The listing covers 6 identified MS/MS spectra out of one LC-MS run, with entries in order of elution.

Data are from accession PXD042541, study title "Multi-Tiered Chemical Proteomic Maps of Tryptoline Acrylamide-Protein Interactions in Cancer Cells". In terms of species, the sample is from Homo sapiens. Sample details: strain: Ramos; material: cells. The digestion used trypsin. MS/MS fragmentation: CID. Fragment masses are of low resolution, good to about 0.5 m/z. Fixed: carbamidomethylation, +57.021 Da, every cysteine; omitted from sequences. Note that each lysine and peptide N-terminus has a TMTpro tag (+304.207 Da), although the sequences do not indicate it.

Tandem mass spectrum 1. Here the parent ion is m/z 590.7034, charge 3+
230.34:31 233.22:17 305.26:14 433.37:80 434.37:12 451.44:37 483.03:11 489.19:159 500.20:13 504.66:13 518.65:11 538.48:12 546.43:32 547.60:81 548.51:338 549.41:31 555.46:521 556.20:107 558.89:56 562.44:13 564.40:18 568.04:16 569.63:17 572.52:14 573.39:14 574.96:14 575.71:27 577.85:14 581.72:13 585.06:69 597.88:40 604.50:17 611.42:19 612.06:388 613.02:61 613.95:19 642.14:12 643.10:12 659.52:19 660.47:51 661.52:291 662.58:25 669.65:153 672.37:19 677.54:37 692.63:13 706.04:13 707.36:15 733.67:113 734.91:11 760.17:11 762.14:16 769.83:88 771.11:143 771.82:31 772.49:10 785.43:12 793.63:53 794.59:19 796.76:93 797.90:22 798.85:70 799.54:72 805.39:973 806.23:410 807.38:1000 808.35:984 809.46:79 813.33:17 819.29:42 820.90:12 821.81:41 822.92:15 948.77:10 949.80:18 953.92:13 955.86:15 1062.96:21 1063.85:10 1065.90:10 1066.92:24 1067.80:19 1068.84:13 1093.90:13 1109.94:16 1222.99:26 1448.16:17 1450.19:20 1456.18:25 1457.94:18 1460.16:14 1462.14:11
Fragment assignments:
- y1, 451.44
- y2, 548.51
- y3, 677.54
- y4 2+, 555.46
- y6 2+, 669.65
- b2, 546.43
- b3, 661.52
- b4 2+, 547.60
- b5, 1222.99
- b5 2+, 612.06
- precursor-H2O 3+, 585.06
- y2 13C, 549.41
- b3 13C, 662.58
Peptide call: QIDKEPK, probability 99%

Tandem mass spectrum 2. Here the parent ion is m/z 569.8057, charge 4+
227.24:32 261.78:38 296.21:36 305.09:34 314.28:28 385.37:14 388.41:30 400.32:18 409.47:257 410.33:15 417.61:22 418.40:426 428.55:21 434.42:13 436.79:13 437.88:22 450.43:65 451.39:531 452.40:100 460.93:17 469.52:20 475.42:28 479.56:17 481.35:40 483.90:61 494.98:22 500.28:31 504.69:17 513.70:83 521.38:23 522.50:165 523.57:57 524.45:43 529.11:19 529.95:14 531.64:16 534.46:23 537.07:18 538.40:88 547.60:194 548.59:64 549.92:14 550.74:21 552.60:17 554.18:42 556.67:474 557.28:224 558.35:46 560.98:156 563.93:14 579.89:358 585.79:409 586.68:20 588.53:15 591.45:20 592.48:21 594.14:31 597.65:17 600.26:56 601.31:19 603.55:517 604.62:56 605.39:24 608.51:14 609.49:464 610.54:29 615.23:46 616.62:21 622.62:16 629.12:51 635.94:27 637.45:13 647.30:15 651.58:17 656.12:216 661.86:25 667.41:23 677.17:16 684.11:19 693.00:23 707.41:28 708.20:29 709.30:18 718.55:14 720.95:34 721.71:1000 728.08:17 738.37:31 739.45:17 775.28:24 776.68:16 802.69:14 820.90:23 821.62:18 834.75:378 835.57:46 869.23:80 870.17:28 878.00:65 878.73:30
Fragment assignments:
- y1, 451.39
- y2, 522.50
- y3, 609.49
- y5 2+, 418.40
- b2, 547.60
- b8 2+, 656.12
- b9 2+, 721.71
- b10 3+, 513.70
- b11 2+, 834.75
- b11 3+, 556.67
- b12 3+, 585.79
- b12-H2O 2+, 869.23
- y1 13C, 452.40
- y2 13C, 523.57
- b2 13C, 548.59
- y3 13C, 610.54
Peptide call: ELFQHVHDMPESAK, probability 99%

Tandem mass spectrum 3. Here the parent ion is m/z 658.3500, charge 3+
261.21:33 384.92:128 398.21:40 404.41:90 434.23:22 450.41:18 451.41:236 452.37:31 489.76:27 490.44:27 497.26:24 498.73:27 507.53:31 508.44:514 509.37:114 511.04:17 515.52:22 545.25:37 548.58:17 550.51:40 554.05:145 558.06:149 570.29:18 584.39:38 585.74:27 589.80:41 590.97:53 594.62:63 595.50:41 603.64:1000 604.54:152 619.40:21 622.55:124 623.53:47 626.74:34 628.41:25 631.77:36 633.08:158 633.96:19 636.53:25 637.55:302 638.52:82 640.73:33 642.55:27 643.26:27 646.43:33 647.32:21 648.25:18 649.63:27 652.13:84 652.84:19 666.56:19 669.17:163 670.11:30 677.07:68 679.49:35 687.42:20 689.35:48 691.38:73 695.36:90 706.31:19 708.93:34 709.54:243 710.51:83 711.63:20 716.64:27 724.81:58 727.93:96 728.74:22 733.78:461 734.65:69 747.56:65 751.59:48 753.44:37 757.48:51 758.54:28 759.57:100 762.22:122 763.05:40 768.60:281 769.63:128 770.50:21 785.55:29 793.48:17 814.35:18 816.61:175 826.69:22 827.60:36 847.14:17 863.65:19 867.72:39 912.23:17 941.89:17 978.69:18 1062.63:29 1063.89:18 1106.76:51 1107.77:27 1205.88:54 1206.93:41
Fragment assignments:
- y1, 451.41
- y2, 508.44
- y3, 637.55
- y4, 768.60
- y4 2+, 384.92
- y5, 867.72
- y8 2+, 584.39
- y9 2+, 633.08
- y12 2+, 785.55
- b1, 404.41
- b3, 622.55
- b4, 709.54
- b8, 1106.76
- b8 2+, 554.05
- b9, 1205.88
- b9 2+, 603.64
- b10 2+, 669.17
- b11 2+, 733.78
- b12 2+, 762.22
- y1 13C, 452.37
- y2 13C, 509.37
- b3 13C, 623.53
- y3 13C, 638.52
- b4 13C, 710.51
- y4 13C, 769.63
- b8 13C, 1107.77
- b9 13C, 1206.93
Peptide call: VSMSPGDQVMEGK, probability 99%

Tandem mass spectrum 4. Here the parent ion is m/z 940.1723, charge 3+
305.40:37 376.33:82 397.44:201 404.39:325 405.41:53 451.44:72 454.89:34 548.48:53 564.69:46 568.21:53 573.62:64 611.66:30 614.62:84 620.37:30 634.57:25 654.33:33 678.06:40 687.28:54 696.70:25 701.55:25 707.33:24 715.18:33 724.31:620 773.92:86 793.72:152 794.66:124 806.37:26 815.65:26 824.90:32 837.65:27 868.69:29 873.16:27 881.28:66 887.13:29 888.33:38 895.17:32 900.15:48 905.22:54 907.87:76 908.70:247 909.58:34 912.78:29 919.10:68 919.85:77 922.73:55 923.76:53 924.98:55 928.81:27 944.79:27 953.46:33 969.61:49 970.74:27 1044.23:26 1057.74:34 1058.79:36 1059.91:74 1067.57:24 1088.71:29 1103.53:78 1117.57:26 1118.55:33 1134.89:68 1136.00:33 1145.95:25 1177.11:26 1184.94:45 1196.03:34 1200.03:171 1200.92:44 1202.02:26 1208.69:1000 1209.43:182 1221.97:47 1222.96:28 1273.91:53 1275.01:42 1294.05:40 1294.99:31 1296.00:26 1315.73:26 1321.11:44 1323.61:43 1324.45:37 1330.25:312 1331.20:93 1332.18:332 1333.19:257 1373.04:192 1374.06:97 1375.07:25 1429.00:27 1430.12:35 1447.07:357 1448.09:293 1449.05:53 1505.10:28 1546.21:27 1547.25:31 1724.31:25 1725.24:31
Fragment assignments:
- y1, 451.44
- y3, 793.72
- y3 2+, 397.44
- y4, 908.70
- y6, 1134.89
- y7, 1221.97
- y9, 1447.07
- y9 2+, 724.31
- y11 2+, 837.65
- y12 2+, 881.28
- y15 2+, 1059.91
- b1, 404.39
- b3, 614.62
- b4, 701.55
- b5, 815.65
- b6, 944.79
- b7, 1058.79
- b8, 1145.95
- b9, 1273.91
- b10, 1373.04
- b18 2+, 1184.94
- a1, 376.33
- b1 13C, 405.41
- y4 13C, 909.58
- y6 13C, 1136.00
- y7 13C, 1222.96
- b9 13C, 1275.01
- b10 13C, 1374.06
- y9 13C, 1448.09
Peptide call: VPLSNENSQVPQSPEDWRK, probability 99%

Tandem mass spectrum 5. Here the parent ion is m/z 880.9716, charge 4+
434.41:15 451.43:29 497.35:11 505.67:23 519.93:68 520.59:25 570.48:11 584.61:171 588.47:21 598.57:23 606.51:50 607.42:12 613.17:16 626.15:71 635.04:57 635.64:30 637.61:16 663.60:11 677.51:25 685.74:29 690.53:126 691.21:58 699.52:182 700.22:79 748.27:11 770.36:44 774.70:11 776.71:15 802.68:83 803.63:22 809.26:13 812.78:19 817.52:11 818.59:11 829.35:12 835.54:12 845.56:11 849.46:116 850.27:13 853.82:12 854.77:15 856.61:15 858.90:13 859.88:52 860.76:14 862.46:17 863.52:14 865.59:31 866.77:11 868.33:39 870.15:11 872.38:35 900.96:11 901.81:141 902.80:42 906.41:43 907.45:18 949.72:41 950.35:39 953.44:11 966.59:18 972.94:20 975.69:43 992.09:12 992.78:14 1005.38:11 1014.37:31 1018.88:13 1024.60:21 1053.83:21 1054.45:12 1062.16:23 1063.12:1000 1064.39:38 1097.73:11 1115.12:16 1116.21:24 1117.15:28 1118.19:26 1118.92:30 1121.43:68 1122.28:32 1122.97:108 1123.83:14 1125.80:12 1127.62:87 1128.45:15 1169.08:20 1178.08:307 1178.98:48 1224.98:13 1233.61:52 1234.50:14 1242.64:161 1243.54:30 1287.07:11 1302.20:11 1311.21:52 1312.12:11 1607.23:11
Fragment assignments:
- y1, 451.43
- y2, 598.57
- y11 2+, 770.36
- y14 2+, 906.41
- y15 2+, 949.72
- y16 2+, 1014.37
- y19 2+, 1178.08
- b3, 606.51
- b5, 802.68
- b6, 901.81
- b7 2+, 519.93
- b8 2+, 584.61
- b10 2+, 699.52
- b3-H2O, 588.47
- b10-H2O 2+, 690.53
- b3 13C, 607.42
- b5 13C, 803.63
- b6 13C, 902.80
Peptide call: EATPVVHETEPESGSQPRPAVLSGYFK, probability 99%

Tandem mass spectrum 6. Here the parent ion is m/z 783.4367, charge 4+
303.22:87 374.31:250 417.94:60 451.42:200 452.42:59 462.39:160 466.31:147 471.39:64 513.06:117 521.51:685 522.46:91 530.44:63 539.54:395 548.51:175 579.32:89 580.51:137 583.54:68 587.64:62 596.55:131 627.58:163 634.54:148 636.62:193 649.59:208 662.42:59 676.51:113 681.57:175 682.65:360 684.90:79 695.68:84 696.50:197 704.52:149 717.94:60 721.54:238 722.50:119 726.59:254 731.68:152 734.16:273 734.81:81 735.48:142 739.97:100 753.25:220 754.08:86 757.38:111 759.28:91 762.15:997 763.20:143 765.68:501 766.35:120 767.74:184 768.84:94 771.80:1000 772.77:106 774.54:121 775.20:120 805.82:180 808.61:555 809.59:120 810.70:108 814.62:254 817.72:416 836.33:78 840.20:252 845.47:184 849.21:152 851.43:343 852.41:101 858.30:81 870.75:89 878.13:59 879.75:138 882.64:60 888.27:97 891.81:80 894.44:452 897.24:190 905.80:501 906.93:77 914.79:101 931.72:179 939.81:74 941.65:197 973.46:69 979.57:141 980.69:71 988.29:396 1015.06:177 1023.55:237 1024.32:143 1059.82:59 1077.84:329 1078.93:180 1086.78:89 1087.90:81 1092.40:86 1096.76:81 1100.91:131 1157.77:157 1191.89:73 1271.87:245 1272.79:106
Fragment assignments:
- y1, 451.42
- y2, 580.51
- y3, 681.57
- y11 2+, 988.29
- y13 2+, 1100.91
- b6 2+, 466.31
- b12 2+, 973.46
- b13 3+, 682.65
- b14 2+, 1096.76
- b16 3+, 817.72
- b18 3+, 894.44
- b10 2+ or b17 3+, 851.43
- y10 2+ or b6, 931.72
- y1 13C, 452.42
Peptide call: HLTGFAPQIKDEVFEETEK, probability 99%